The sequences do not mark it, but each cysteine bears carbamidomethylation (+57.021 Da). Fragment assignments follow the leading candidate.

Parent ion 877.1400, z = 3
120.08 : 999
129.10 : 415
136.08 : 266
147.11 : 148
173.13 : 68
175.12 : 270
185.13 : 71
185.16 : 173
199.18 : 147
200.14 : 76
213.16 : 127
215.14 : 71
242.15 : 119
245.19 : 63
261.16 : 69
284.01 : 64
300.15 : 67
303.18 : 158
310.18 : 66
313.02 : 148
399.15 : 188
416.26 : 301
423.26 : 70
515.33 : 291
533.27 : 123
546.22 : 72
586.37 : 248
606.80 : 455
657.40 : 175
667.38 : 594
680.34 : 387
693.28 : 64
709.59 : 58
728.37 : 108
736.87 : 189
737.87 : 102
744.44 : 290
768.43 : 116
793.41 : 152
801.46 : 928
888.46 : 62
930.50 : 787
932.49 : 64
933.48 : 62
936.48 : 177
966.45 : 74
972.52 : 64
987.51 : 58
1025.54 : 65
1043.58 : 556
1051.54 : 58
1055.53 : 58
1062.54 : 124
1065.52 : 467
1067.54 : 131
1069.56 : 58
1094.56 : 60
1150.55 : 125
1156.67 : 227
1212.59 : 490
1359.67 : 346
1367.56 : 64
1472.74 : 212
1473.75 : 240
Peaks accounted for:
120.08	immonium F
175.12	y1
185.16	int. VL-CO
213.16	int. VL
242.15	int. LQ
261.16	int. FI
300.15	int. LEG
303.18	y2
399.15	int. EPGD
416.26	y3
515.33	y4
546.22	int. PGDEF
586.37	y5
657.40	y6
744.44	y7
801.46	y8
930.50	y9
972.52	y18-H2O 2+
1043.58	y10
1156.67	y11
Best match: [+42.0106]-IVVQGEPGDEFFIILEGSAAVLQR
Conf.: 90%
PTMs: acetylation on the N-terminus; Formula: C120H189N29O37; Bonds covered: 11 of 23; Taxon: Homo sapiens; Neutral mass: 2628.398 Da; Order taken from the database: I1-I13

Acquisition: The analysed material came from Homo sapiens. Proteins were subjected to digestion with trypsin. Acquired with HCD fragmentation.